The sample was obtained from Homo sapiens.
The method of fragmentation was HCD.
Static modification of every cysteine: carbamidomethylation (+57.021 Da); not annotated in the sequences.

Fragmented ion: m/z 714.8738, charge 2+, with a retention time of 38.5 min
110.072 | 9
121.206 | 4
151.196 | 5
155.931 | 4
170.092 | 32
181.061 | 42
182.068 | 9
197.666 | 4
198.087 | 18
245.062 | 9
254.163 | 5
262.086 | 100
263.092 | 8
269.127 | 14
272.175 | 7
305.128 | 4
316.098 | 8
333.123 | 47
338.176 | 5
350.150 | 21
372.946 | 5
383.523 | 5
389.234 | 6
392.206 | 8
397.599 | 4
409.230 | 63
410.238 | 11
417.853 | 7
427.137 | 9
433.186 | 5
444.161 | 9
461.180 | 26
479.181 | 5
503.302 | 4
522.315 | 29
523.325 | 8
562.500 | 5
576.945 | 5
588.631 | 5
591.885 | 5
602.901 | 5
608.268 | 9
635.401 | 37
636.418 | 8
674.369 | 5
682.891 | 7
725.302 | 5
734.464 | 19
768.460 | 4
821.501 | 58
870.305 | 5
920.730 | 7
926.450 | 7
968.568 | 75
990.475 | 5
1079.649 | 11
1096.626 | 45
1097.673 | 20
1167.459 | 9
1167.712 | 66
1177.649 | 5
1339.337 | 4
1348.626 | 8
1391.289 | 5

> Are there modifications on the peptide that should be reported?
Yes, as follows: oxidation on M2.

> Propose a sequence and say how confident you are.
NM[Oxidation]AQFSVLLPRH
P(correct): 0.99
Also possible: none close

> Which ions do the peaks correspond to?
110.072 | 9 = immonium H
121.206 | 4 = ?
151.196 | 5 = ?
155.931 | 4 = ?
170.092 | 32 = ?
181.061 | 42 = ?
182.068 | 9 = ?
197.666 | 4 = ?
198.087 | 18 = b2-CH4SO
245.062 | 9 = b2-NH3
254.163 | 5 = internal-PR
262.086 | 100 = b2
263.092 | 8 = ?
269.127 | 14 = b3-CH4SO
272.175 | 7 = ?
305.128 | 4 = a3
316.098 | 8 = b3-NH3
333.123 | 47 = b3
338.176 | 5 = ?
350.150 | 21 = ?
372.946 | 5 = ?
383.523 | 5 = ?
389.234 | 6 = ?
392.206 | 8 = y3-NH3
397.599 | 4 = ?
409.230 | 63 = y3
410.238 | 11 = ?
417.853 | 7 = ?
427.137 | 9 = ?
433.186 | 5 = a4
444.161 | 9 = ?
461.180 | 26 = b4
479.181 | 5 = ?
503.302 | 4 = ?
522.315 | 29 = y4
523.325 | 8 = ?
562.500 | 5 = ?
576.945 | 5 = ?
588.631 | 5 = ?
591.885 | 5 = ?
602.901 | 5 = ?
608.268 | 9 = ?
635.401 | 37 = y5
636.418 | 8 = ?
674.369 | 5 = ?
682.891 | 7 = ?
725.302 | 5 = ?
734.464 | 19 = y6
768.460 | 4 = ?
821.501 | 58 = y7
870.305 | 5 = ?
920.730 | 7 = ?
926.450 | 7 = ?
968.568 | 75 = y8
990.475 | 5 = ?
1079.649 | 11 = ?
1096.626 | 45 = y9
1097.673 | 20 = ?
1167.459 | 9 = ?
1167.712 | 66 = ?
1177.649 | 5 = ?
1339.337 | 4 = ?
1348.626 | 8 = ?
1391.289 | 5 = ?

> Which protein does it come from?
S-methyl-5'-thioadenosine phosphorylase (MTAP, Q13126), residues 272 to 283.

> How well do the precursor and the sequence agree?
Calculation gives m/z 714.8745, hence an error of -0.9 ppm.